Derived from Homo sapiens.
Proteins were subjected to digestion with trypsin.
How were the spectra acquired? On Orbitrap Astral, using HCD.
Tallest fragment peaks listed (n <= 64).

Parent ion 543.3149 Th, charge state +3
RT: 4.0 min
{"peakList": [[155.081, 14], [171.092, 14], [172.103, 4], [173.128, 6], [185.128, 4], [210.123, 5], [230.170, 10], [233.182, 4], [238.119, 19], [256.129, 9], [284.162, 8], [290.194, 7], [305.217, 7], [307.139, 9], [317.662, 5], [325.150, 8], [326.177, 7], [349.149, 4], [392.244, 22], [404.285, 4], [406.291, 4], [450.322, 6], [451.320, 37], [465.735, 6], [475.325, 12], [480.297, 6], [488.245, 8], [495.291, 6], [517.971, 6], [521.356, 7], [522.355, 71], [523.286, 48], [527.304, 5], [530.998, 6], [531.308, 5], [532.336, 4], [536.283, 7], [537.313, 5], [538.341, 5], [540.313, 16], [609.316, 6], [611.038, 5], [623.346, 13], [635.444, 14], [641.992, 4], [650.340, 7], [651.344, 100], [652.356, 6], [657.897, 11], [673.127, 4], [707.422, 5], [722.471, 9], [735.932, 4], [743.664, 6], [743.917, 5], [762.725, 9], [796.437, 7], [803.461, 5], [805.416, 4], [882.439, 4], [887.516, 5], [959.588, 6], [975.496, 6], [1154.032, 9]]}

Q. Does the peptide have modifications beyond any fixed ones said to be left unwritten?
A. Yes. What should be reported: a TMTpro tag on the N-terminus and a TMTpro tag on K10.

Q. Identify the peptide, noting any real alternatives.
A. (tmtpro)-SMQPGTSLAK(tmtpro) (prob. 99%)

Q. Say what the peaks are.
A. 155.08 (int(PG)), 185.13 (int(LA)), 238.12 (int(PGT-18)), 256.13 (int(PGT)), 392.24 (b1), 451.32 (y1), 480.30 (y7-18(2+)), 495.29 (a2), 522.36 (y2), 523.29 (b2), 537.31 (parent-18(3+)), 623.35 (a3), 635.44 (y3), 651.34 (b3), 722.47 (y4), 805.42 (b5), 959.59 (y7-18), 975.50 (b7-18)

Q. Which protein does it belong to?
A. tRNA methyltransferase 10 homolog C (TRMT10C, Q7L0Y3), residues 316 to 325.

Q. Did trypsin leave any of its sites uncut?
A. It has none.

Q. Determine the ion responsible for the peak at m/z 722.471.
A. mz=722.471; ion=y4; description=the last 4 residues (SLAK), charge 1+